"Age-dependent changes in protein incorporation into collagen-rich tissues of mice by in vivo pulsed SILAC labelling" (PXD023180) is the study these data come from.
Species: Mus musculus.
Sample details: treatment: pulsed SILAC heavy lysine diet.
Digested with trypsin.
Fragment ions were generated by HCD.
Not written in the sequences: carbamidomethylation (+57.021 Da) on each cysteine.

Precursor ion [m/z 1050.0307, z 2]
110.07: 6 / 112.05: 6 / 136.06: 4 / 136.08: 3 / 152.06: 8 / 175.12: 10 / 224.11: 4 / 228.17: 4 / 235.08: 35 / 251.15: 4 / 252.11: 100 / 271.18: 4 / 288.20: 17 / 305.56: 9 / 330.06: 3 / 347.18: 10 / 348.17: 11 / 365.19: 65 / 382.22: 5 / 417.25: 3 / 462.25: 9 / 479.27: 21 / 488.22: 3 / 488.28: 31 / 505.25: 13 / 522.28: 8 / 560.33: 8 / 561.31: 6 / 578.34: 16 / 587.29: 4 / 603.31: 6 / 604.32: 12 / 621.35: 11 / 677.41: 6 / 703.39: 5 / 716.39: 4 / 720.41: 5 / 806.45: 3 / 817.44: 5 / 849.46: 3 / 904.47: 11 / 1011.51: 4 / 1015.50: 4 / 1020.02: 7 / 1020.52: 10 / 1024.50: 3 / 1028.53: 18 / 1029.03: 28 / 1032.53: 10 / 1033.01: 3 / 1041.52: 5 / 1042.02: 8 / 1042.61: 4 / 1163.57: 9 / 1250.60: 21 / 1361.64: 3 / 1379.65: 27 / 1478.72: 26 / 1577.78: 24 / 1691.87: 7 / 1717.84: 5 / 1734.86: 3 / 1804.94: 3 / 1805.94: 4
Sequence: NHIR[Deamidated]VVESMQSTLDAEIR
Confidence: weak
Close rivals: NHLR[Deamidated]VVESMQSTLDAEIR (weak)
I/L variants: identical fragment masses.
Assignments (best match):
110.07: Imm-H
175.12: y1
224.11: a2
235.08: b2-NH3
251.15: int. HI
252.11: b2
271.18: y2-NH3
288.20: y2
347.18: b3-H2O
348.17: b3-NH3
365.19: b3
417.25: y3
488.28: y4
505.25: b4-NH3
522.28: b4
603.31: y5
604.32: b5-NH3
621.35: b5
703.39: b6-NH3
716.39: y6
720.41: b6
817.44: y7
849.46: b7
904.47: y8
1015.50: y9-NH3
1032.53: y9
1041.52: precursor-NH3^2
1042.02: precursor-NH3^2 13C
1163.57: y10
1250.60: y11
1361.64: y12-H2O
1379.65: y12
1478.72: y13
1577.78: y14
1717.84: y15-NH3
1734.86: y15